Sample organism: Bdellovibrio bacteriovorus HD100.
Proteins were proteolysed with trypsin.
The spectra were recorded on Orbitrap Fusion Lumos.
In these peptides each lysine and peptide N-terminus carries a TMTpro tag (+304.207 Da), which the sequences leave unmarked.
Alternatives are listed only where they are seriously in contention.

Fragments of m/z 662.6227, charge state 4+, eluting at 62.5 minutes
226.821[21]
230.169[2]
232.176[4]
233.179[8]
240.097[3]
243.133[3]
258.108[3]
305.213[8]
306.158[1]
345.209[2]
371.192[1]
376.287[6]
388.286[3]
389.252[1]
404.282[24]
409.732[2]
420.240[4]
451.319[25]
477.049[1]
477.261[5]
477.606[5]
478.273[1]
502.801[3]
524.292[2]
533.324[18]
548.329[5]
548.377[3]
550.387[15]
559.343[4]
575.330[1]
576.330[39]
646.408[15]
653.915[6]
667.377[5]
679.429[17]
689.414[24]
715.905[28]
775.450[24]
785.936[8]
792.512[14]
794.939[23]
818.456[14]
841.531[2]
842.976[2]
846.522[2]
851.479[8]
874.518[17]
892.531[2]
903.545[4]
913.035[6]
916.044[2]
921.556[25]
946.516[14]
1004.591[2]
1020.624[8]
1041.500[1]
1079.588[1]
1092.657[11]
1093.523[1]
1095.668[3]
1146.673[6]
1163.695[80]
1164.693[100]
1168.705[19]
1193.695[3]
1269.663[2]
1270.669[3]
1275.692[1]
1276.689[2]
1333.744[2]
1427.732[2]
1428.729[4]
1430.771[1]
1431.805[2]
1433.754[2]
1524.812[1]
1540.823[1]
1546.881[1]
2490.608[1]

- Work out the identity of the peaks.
  - 451.319: y1 +K
- 548.377: y2 +P
- 841.531: y4 +HR
- 1004.591: y5 +Y
- 502.801: y5++
- 559.343: y6++ +I
- 1333.744: y8 +SE
- 667.377: y8++
- 715.905: y9++ +P
- 477.606: y9+++
- 794.939: y11++ +GT
- 851.479: y12++ +I
- 420.240: b1 +D
- 477.261: b2 +G
- 576.330: b3 +V
- 689.414: b4 +I
- 818.456: b5 +E
- 946.516: b6 +Q
- 785.936: y11-H2O++
- 842.976: y12-NH3++
- 371.192: int IEQ
- 305.213: cleaved tag

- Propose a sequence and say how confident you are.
  #1 DGVIEQIGTPSEIYHRPK, probability 0.99

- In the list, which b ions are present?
  b1, b2, b3, b4, b5 and b6.

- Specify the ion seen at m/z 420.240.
  It is b1 at m/z 420.240: the first residue (D), charge 1+.